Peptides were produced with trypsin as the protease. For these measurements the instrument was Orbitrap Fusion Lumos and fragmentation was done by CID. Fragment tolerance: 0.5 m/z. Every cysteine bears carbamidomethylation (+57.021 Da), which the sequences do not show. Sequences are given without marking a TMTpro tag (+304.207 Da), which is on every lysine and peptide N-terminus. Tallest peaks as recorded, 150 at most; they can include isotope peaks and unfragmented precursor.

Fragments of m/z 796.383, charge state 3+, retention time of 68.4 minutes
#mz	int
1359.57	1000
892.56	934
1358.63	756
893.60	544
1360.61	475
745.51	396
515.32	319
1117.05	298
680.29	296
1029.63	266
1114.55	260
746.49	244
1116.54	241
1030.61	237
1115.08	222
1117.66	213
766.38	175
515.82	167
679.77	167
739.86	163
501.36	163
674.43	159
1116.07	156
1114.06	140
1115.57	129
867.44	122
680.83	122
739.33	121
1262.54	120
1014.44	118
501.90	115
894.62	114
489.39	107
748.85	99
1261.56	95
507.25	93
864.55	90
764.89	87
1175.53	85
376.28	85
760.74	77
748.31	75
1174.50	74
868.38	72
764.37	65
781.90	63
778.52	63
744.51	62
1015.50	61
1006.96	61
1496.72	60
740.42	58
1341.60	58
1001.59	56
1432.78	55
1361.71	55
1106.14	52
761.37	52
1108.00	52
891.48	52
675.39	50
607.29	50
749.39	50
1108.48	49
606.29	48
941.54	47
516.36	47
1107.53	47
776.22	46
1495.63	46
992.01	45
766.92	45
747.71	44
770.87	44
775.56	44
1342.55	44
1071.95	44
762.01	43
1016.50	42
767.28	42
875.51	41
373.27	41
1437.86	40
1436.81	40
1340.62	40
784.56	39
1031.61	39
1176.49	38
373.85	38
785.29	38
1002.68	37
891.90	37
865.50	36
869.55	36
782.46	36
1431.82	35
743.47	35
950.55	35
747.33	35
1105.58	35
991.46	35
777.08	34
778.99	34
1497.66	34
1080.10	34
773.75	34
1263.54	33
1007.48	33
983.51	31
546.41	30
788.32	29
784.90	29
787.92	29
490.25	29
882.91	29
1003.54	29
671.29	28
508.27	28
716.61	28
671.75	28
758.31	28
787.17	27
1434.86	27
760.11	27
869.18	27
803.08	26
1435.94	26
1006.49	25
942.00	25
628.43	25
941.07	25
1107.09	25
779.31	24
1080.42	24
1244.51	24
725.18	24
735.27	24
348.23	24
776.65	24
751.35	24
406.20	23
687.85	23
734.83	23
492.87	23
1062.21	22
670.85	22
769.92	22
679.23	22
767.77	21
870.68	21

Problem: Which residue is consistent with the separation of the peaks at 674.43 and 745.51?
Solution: They sit 71.08 apart, and that matches alanine (A) (residue mass 71.04).

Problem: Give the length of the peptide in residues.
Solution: Peptide length = 18 residues.

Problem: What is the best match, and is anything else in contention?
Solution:
1. ALGQAFHPSCFTCVTCAR 0.99

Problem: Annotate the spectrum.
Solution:
376.28 b1
406.20 y3
489.39 b2
507.25 y4
508.27 y4 M+1
515.32 b7(2+)
546.41 b3
606.29 y5
674.43 b4
675.39 b4 M+1
680.29 y11(2+)
739.33 y12-H2O(2+)
745.51 b5
746.49 b5 M+1
766.38 y6
864.55 a6
867.44 y7
868.38 y7 M+1
892.56 b6
893.60 b6 M+1
1014.44 y8
1015.50 y8 M+1
1029.63 b7
1174.50 y9
1261.56 y10
1358.63 y11
1495.63 y12

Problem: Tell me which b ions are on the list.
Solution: b1, b2, b3, b4, b5, b6 and b7.

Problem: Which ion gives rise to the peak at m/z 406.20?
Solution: m/z 406.20, ion y3, the last 3 residues (CAR), charge 1+.

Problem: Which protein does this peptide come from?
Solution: Filamin-binding LIM protein 1 (FBLIM1, Q8WUP2), residues 257 to 274.